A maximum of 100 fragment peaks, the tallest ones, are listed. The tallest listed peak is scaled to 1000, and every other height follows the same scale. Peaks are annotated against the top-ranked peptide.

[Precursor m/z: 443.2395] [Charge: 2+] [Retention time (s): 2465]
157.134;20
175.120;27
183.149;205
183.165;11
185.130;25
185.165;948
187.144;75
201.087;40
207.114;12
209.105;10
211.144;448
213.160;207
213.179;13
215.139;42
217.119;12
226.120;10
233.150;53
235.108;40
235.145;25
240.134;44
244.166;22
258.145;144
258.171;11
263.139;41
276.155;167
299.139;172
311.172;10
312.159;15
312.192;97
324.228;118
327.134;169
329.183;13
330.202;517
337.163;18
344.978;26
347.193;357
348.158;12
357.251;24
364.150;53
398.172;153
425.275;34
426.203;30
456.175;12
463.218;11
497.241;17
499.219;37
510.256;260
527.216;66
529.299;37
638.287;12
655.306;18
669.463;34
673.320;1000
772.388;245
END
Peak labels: y2 +EK (276.16) | y3 +A (347.19) | y4 +Y (510.26) | y5 +Y (673.32) | y5++ (337.16) | y6 +V (772.39) | b2 +LV (213.16) | y2-H2O (258.15) | y3-H2O (329.18) | y5-H2O (655.31) | a2 (185.17) | internal AE (201.09) | internal YA-CO (207.11) | internal YA (235.11) | internal VY-CO (235.15) | internal VY (263.14) | internal YY-CO (299.14) | internal YY (327.13) | internal YAE (364.15) | internal YYA (398.17) | internal VYY (426.20) | internal VYYA (497.24) | internal YYAE (527.22)
Candidate sequences:
  LVYYAEK [very strong]
Calculated monoisotopic mass: 884.4644 Da
Mass error: +0.1 ppm
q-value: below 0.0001
Source protein: Argininosuccinate synthase (argG, O67213)
Precursor neutral mass: 884.464 Da

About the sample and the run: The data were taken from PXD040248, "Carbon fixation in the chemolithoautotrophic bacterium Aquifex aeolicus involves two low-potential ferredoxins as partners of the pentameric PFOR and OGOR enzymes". The analysed material came from Aquifex aeolicus. Conditions of this sample: strain: VF5; material: cells; medium: SME mineral medium with thiosulfate under H2/CO2; time: late exponential phase; extract: total protein extract (5% SDS), S-Trap digestion. Digestion protease: trypsin. The instrument in this experiment was Q Exactive; ions were fragmented by HCD.